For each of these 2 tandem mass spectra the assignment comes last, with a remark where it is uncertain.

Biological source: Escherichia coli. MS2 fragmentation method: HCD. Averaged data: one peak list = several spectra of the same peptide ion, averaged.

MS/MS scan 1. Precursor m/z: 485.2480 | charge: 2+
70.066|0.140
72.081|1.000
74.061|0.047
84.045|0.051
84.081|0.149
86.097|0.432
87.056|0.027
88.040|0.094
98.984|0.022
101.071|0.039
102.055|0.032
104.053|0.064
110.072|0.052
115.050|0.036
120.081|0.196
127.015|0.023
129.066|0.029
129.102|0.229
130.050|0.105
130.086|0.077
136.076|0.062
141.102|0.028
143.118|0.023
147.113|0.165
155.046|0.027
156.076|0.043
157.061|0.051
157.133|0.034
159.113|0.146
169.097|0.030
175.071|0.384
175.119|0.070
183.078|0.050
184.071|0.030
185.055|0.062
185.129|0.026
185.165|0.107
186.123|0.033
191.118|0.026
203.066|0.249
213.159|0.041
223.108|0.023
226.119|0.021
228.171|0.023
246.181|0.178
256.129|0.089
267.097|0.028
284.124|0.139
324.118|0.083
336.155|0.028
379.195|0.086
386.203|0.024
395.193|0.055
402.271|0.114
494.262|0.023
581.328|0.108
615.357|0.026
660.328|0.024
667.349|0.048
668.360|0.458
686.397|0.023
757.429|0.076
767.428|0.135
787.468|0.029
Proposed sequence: DSVSY(+15.99)GVVK (confident, 99%)
Modified residues: oxidation on Y5; Elemental formula: C42H68N10O16; Matched intensity: 59%; Taxon: Escherichia coli; Order not shown by the fragments: D1-S2, G6-V7
Explained peaks:
72.081,immonium V
84.081,immonium K-NH3
88.040,a1
129.102,y1-H2O
130.086,y1-NH3
136.076,immonium Y
147.113,y1
175.071,a2
185.055,b2-H2O
203.066,b2
228.171,y2-H2O
246.181,y2
267.097,internal SY(+15.99)
284.124,b3-H2O
324.118,internal SY(+15.99)G
336.155,internal Y(+15.99)GV
402.271,y4
581.328,y5
668.360,y6
767.428,y7

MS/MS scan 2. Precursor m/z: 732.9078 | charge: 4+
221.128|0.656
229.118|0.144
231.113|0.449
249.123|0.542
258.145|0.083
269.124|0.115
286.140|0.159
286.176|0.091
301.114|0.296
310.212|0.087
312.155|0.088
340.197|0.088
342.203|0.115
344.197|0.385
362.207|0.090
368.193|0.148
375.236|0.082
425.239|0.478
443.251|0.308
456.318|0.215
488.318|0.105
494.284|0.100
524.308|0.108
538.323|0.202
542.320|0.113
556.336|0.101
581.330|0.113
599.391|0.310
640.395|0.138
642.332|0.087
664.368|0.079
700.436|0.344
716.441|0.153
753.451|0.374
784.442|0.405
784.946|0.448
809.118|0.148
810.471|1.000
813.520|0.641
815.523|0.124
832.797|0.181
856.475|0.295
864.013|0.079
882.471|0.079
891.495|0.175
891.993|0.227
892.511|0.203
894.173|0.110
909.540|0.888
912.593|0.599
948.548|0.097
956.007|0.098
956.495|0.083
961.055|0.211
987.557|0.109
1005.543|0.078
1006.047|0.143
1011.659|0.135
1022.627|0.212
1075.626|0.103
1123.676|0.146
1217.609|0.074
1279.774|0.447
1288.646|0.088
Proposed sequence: FTIAASFGNVH(+57.02)GVYKPGNVVLTPTILR (leaning, 65%); else FTIAASFGNVHGVYK(+57.02)PGNVVLTPTILR (doubtful, 35%)
Too few site-determining ions to place the modification firmly.
Taxon: Escherichia coli
Explained peaks (best match):
221.128,a2
231.113,b2-H2O
249.123,b2
269.124,internal PGN
286.176,internal TIA
344.197,b3-H2O
362.207,b3
368.193,internal PGNV
599.391,y5
640.395,y12++
700.436,y6
809.118,y22+++
813.520,y7
832.797,y23+++
856.475,y24+++
864.013,y16++
894.173,y25+++
912.593,y8
961.055,y17++
1011.659,y9
1279.774,y12